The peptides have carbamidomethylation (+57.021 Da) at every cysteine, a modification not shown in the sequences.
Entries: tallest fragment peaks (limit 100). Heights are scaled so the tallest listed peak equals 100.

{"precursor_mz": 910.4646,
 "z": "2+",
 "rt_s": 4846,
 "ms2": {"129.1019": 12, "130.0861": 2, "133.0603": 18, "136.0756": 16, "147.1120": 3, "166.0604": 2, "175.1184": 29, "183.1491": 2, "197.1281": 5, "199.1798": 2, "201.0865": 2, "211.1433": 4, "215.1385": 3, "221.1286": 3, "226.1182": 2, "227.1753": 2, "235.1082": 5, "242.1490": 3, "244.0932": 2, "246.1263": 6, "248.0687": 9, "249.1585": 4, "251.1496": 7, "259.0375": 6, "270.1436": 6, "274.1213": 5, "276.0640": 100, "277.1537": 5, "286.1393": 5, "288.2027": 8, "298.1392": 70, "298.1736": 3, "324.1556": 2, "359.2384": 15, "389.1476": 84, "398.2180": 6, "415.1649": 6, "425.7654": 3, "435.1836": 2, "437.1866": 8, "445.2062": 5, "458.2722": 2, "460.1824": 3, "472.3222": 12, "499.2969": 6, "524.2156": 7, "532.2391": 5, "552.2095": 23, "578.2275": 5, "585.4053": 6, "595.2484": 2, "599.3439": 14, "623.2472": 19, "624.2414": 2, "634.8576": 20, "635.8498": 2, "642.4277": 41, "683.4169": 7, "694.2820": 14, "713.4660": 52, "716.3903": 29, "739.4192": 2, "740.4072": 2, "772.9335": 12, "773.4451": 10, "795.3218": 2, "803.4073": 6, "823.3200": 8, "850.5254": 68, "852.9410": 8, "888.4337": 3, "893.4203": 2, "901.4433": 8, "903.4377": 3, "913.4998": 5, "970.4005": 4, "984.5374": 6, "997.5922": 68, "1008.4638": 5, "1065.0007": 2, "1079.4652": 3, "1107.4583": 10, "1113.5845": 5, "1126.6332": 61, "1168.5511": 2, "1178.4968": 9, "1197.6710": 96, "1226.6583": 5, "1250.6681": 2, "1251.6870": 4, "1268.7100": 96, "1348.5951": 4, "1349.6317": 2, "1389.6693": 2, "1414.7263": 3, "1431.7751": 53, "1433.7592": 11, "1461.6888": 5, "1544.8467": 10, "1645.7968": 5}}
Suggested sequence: DCLYAAEFHAGLLALR, very high, 99%
PTMs: only the fixed ones; Elemental formula: C82H126N22O23S; Calculated monoisotopic mass: 1818.9087 Da; Precursor mass error: +3.3 ppm; Intensity explained: 79%; Bond coverage: 15 of 15; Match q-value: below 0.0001; Protein match: Fascin-like domain-containing protein (100120455, A0A7M7G902); Location: 225-240; Organism: Nasonia vitripennis; Observed mass: 1818.915 Da; Order taken from the database: none
Peak assignments:
136.0756: Imm-Y
175.1184: y_1
199.1798: internal-LL-CO
201.0865: internal-AE
227.1753: internal-LL
235.1082: internal-YA
242.1490: internal-AGL
246.1263: internal-CL-CO
248.0687: a_2
249.1585: internal-LY-CO
274.1213: internal-CL
276.0640: b_2
277.1537: internal-LY
288.2027: y_2
359.2384: y_3
389.1476: b_3
425.7654: y_8²⁺
435.1836: internal-YAAE
437.1866: internal-CLY
472.3222: y_4
499.2969: y_9²⁺
524.2156: a_4
552.2095: b_4
585.4053: y_5
595.2484: a_5
599.3439: y_11²⁺
623.2472: b_5
634.8576: y_12²⁺
642.4277: y_6
694.2820: b_6
713.4660: y_7
716.3903: y_13²⁺
772.9335: y_14²⁺
823.3200: b_7
850.5254: y_8
852.9410: y_15²⁺
901.4433: prec-H2O²⁺
970.4005: b_8
997.5922: y_9
1079.4652: a_9
1107.4583: b_9
1126.6332: y_10
1178.4968: b_10
1197.6710: y_11
1251.6870: y_12-NH3
1268.7100: y_12
1348.5951: b_12
1414.7263: y_13-NH3
1431.7751: y_13
1461.6888: b_13
1544.8467: y_14
1645.7968: b_15

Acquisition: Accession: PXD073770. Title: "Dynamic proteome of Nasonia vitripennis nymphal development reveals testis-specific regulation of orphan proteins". Source species: Nasonia vitripennis. Enzyme: trypsin. The mass spectrometer used for acquisition was Q Exactive HF.